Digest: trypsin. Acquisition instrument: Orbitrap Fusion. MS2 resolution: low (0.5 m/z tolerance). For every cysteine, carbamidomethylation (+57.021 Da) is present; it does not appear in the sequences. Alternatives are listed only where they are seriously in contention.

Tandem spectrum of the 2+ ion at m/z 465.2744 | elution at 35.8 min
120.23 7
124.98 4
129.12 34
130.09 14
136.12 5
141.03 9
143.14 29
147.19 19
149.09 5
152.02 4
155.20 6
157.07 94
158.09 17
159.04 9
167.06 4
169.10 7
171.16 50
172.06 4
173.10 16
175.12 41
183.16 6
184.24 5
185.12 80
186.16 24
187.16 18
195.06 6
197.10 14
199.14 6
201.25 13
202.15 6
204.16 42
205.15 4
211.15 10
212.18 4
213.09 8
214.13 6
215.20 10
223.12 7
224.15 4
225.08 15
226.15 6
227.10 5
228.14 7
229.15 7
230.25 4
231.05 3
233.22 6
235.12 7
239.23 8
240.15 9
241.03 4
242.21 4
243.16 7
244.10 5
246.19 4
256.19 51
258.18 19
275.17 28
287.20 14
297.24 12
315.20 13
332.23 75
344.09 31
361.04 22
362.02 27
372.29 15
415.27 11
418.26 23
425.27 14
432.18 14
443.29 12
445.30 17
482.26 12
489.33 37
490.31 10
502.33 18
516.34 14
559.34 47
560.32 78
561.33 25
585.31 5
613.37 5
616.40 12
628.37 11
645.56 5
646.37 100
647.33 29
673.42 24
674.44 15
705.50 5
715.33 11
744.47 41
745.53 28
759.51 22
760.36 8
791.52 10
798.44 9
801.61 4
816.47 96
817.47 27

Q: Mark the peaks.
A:
* 147.19 = y1 +K
* 204.16 = y2 +G
* 275.17 = y3 +A
* 332.23 = y4 +G
* 445.30 = y5 +I
* 223.12 = y5++
* 502.33 = y6 +G
* 559.34 = y7 +G
* 646.37 = y8 +S
* 759.51 = y9 +L
* 816.47 = y10 +G
* 171.16 = b2 +IG
* 129.12 = y1-H2O
* 258.18 = y3-NH3
* 628.37 = y8-H2O
* 798.44 = y10-H2O
* 143.14 = a2
* 256.19 = a3
* 647.33 = y8 13C
* 760.36 = y9 13C
* 817.47 = y10 13C

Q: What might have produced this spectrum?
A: {"IGLSGGIGAGK": "99%"}